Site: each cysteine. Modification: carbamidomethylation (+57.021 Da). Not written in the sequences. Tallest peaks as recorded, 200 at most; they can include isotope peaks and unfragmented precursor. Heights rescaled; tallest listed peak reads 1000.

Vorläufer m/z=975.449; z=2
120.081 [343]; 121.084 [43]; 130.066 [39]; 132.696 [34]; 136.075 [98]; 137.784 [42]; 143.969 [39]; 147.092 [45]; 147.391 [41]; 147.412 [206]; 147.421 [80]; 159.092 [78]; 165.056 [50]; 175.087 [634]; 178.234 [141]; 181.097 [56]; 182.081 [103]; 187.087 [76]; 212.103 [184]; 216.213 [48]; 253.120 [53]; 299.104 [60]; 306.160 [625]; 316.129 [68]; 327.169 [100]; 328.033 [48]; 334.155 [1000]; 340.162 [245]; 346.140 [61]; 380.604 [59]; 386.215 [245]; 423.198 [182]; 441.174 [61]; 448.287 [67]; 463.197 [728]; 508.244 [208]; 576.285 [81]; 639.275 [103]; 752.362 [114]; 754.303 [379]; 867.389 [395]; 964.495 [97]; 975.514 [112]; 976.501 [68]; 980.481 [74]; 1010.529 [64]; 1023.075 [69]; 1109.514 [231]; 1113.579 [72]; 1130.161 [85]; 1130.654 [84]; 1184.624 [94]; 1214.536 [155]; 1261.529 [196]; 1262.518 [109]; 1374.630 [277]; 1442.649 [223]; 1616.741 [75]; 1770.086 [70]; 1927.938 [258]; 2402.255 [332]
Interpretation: FWEIISDEHGIDPTGAY [confident]
Formula: C90H124N20O29
Matched intensity: 46%
Cleavages seen: 8 of 16
Measured neutral mass: 1948.883 Da
Specificity: one end was not made by the enzyme
Interpreted peaks:
| m/z | ion |
|---|---|
| 182.081 | y1 |
| 253.120 | y2 |
| 508.244 | y5 |
| 1261.529 | y12 |
| 1374.630 | y13 |
| 1616.741 | y15 |
| 334.155 | b2 |
| 463.197 | b3 |
| 576.285 | b4 |
| 1214.536 | b10 |
| 1442.649 | b12 |
| 306.160 | a2 |
| 316.129 | internal-WE |
| 327.169 | internal-PTGA |
| 423.198 | internal-HGID |
| 120.081 | immonium F |
| 136.075 | immonium Y |
| 159.092 | immonium W |
| 121.084 | immonium F 13C |

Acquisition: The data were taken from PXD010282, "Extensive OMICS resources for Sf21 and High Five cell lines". The study covers Spodoptera frugiperda and Trichoplusia ni. Experimental condition: strain: High Five; material: cells; extract: tryptic peptides, high pH reversed-phase prefractionated; method: MaxQuant Andromeda peak list, HCD FTMS. The peptides result from digestion with trypsin. Fragment peaks have been charge-reduced to 1+ wherever their charge could be determined.